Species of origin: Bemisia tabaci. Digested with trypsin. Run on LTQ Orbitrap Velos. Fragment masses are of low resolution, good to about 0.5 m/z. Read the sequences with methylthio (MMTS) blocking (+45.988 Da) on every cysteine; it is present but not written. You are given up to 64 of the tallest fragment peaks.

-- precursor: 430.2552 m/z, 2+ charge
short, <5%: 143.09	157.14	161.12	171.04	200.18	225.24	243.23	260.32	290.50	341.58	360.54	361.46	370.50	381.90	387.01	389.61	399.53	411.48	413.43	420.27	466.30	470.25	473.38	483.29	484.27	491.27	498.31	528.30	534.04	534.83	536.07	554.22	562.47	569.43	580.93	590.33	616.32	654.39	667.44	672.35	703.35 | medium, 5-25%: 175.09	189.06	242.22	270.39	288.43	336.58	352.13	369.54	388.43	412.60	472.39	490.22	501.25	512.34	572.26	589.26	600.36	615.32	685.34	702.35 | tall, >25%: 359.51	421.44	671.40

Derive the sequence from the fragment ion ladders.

A neutral mass of 858.496 Da follows from the precursor at m/z 430.2552 with charge 2+.

y ladder (C-terminus first), start = water + proton (19.018):
y1 175.09: +156.07 = R
y? 472.39: +297.30 = an open gap
y? 600.36: +127.97 = K/Q
y? 671.40: +71.04 = A
From the last y ion to the intact peptide (MH+): 188.10 = a gap that may be G + M, or S + T (this step gives no order)

Series: b; read from: N-terminus; start: a proton (1.007):
b2 189.06: +188.05 = a gap that may be G + M, or S + T (this step gives no order)
b? 501.25: +312.19 = a gap that may be C(+45.99) + Y, or R + R (this step gives no order)
b? 572.26: +71.01 = A
b? 685.34: +113.08 = L/I
Remaining mass between the last b ion and MH+ - H2O: 156.15 = R

From b 501.25, y 472.39 and the neutral mass: 113.13 = L/I

Partial sequence: (188.05 Da)A(K/Q)LALR. Leu and Ile weigh the same, so both are written L.

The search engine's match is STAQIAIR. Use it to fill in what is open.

Gap 188.05 -> ST (188.080)
The peptide's calculated mass is 858.492 Da.

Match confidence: 99%
Matched peaks:
| m/z | ion |
|---|---|
| 161.12 | a(2) |
| 171.04 | b(2)-H2O |
| 175.09 | y(1) |
| 189.06 | b(2) |
| 242.22 | b(3)-H2O |
| 421.44 | precursor-H2O 2+ |
| 472.39 | y(4) |
| 473.38 | y(4) M+1 |
| 483.29 | b(5)-H2O |
| 484.27 | b(5)-NH3 |
| 501.25 | b(5) |
| 554.22 | b(6)-H2O |
| 572.26 | b(6) |
| 600.36 | y(5) |
| 654.39 | y(6)-NH3 |
| 671.40 | y(6) |
| 672.35 | y(6) M+1 |
| 685.34 | b(7) |